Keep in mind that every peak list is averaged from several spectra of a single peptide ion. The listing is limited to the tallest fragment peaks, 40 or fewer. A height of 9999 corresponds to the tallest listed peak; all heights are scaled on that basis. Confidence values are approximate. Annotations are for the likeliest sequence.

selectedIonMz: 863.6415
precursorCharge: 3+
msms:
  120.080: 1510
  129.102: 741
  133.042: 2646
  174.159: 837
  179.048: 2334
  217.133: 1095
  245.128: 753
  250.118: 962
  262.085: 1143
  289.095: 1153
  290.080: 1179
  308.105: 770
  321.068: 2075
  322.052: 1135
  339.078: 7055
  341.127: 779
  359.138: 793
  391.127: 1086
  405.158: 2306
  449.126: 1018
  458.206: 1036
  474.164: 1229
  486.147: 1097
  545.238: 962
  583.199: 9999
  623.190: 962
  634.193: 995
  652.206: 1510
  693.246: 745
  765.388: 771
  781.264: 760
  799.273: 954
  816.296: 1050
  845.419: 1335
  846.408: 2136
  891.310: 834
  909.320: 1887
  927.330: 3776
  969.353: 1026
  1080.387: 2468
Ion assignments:
179.05  y1
339.08  y2
486.15  y3
583.20  y4
290.08  b2
391.13  b3
652.21  b5
799.27  b6
927.33  b7
321.07  y2-H2O
474.16  b4-H2O
634.19  b5-H2O
781.26  b6-H2O
909.32  b7-H2O
133.04  a1
262.09  a2
217.13  int. PF-CO
245.13  int. PF
289.10  int. C[Carbamidomethyl]Q
308.11  int. C[Carbamidomethyl]F
341.13  int. PTC[Carbamidomethyl]-H2O
359.14  int. PTC[Carbamidomethyl]
405.16  int. PFC[Carbamidomethyl]
449.13  int. C[Carbamidomethyl]C[Carbamidomethyl]Q
458.21  int. PTC[Carbamidomethyl]V
545.24  int. PTC[Carbamidomethyl]VS
120.08  Imm-F
Leading candidate: C[Carbamidomethyl]ETTC[Carbamidomethyl]FQPTC[Carbamidomethyl]VSSC[Carbamidomethyl]C[Carbamidomethyl]QPFC[Carbamidomethyl]C[Carbamidomethyl] (prob. 90%)
Modified residues: carbamidomethylation on C1, carbamidomethylation on C5, carbamidomethylation on C10, carbamidomethylation on C14, carbamidomethylation on C15, carbamidomethylation on C19 and carbamidomethylation on C20
Molecular formula: C101H153N29O37S7
Calculated mass: 2587.9027 Da
Intensity explained: 78%
Protein: Keratin-associated protein 9-4 (KRTAP9-4, Q9BYQ2)
Location: 135-154
Taxon: Homo sapiens

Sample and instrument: Organism: Homo sapiens. Which fragmentation method? HCD.